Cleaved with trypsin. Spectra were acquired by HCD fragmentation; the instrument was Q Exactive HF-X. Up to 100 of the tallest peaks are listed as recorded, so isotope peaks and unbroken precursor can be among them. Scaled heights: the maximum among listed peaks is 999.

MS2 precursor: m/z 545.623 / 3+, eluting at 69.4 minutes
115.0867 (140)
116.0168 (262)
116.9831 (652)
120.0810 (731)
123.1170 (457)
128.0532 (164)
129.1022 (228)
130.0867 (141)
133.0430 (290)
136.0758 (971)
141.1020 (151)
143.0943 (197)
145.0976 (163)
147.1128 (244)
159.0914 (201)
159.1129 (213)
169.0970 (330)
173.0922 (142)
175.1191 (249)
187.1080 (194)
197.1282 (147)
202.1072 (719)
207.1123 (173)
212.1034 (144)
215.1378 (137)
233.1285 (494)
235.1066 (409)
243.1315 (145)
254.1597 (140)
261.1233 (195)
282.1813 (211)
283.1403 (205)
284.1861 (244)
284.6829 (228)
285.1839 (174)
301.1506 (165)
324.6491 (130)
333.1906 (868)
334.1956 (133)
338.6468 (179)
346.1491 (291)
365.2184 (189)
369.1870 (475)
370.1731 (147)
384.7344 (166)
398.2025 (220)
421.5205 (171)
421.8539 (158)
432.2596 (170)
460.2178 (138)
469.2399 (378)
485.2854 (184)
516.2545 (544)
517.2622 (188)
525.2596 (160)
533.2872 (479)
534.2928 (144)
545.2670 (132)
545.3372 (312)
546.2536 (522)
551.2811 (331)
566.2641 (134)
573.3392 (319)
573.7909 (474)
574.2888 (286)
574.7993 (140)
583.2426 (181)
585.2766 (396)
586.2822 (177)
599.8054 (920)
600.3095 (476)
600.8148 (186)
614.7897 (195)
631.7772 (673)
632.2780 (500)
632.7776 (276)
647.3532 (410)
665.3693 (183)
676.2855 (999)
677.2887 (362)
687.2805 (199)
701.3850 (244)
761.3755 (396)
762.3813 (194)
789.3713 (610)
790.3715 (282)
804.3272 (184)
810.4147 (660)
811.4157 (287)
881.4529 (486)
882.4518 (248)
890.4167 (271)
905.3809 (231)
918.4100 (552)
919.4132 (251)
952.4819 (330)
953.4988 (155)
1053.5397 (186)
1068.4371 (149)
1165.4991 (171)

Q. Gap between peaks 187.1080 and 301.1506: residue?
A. The interval measures 114.0426 and matches asparagine (N), residue mass 114.0429.

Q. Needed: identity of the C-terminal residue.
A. Lysine [K].

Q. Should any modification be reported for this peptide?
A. None to report.

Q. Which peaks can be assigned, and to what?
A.
m/z 147.11: y1
m/z 333.19: y2
m/z 432.26: y3
m/z 647.35: y5
m/z 810.41: y6
m/z 881.45: y7
m/z 952.48: y8
m/z 1053.54: y9
m/z 187.11: b2
m/z 301.15: b3
m/z 398.20: b4
m/z 469.24: b5
m/z 129.10: y1-H2O
m/z 130.09: y1-NH3
m/z 169.10: b2-H2O
m/z 283.14: b3-H2O
m/z 159.11: a2
m/z 282.18: int PAL
m/z 370.17: int SNPA
m/z 136.08: Y immonium
m/z 159.09: W immonium
m/z 334.20: y2 isotope
m/z 811.42: y6 isotope
m/z 882.45: y7 isotope

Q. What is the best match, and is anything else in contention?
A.
* VSNPALTAAYNTVWK | 99%

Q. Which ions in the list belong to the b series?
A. b2, b3, b4 and b5.

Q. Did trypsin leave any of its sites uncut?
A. No, none.

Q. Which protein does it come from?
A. Ubiquinol cytochrome c reductase subunit QCR9 (QCR, D7FTT2), residues 46 to 60.

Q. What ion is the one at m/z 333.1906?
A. The identity of the m/z 333.1906 peak is y2: the last 2 residues (WK), charge 1+.